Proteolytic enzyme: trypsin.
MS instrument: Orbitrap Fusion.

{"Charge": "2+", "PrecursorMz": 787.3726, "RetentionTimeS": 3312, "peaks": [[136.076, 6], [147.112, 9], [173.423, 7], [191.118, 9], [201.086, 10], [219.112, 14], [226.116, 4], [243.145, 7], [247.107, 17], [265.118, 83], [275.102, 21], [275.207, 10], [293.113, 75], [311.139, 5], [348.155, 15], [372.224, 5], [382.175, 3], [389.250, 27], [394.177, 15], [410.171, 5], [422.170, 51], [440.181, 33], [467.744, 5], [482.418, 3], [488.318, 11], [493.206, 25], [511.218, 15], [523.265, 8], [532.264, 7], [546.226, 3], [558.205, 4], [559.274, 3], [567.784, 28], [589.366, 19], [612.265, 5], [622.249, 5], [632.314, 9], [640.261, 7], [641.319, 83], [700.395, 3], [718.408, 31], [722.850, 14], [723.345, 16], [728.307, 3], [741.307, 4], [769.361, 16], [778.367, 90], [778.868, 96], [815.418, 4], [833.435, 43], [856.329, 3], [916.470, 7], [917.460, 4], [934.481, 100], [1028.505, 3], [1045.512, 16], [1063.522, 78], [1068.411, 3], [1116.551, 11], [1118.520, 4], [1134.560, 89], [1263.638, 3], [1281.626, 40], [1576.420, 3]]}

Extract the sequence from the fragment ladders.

The neutral mass calculated from the precursor m/z 787.3726 and charge 2+ is 1572.731 Da.

y ladder from the C-terminus, baseline water + proton = 19.018:
y1 147.112: +128.094 = K
y2 275.207: +128.095 = K
y3 389.250: +114.043 = N
y4 488.318: +99.068 = V
y5 589.366: +101.048 = T
y6 718.408: +129.042 = E
y7 833.435: +115.027 = D
y8 934.481: +101.046 = T
y9 1063.522: +129.041 = E
y10 1134.560: +71.038 = A
y11 1281.626: +147.066 = F
What remains between the final y ion and the whole peptide (MH+)? 292.11 = tentatively E + Y, order unknown

Starting from a proton (1.007), the b series reads from the N-terminus:
b2 293.113: +292.106 = tentatively E + Y, order unknown
b3 440.181: +147.068 = F
b4 511.218: +71.037 = A
b5 640.261: +129.043 = E
b6 741.307: +101.046 = T
b7 856.329: +115.022 = D

Reading, N- to C-terminus: <292.106>FAETDETVNKK (unresolved stretches are given as masses).

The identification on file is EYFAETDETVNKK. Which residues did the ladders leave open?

- EY: calculated 292.106, observed 292.106
Whole peptide: calculated 1572.731 Da, measured 1572.731.

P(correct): 0.99
Identified fragments: y1 147.11, y2 275.21, y3 389.25, y4 488.32, y5 589.37, y6 718.41, y7 833.44, y8 934.48, y8^2 467.74, y9 1063.52, y9^2 532.26, y10 1134.56, y10^2 567.78, y11 1281.63, y11^2 641.32, y12^2 722.85, b2 293.11, b3 440.18, b4 511.22, b5 640.26, b6 741.31, b7 856.33, y3-NH3 372.22, y6-H2O 700.40, y7-H2O 815.42, y8-H2O 916.47, y8-NH3 917.46, y9-H2O 1045.51, y9-H2O^2 523.27, y10-H2O 1116.55, y10-NH3^2 559.27, y11-H2O^2 632.31, b2-H2O 275.10, b3-H2O 422.17, b4-H2O 493.21, b5-H2O 622.25, b9-H2O 1068.41, a2 265.12, a5 612.27, prec-H2O^2 778.37, internal FA-CO 191.12, internal AE 201.09, internal FA 219.11, internal NK 243.15, internal YF 311.14, internal FAE 348.16, internal YFA 382.18, Y immonium 136.08, y12^2 13C 723.35, prec-H2O^2 13C 778.87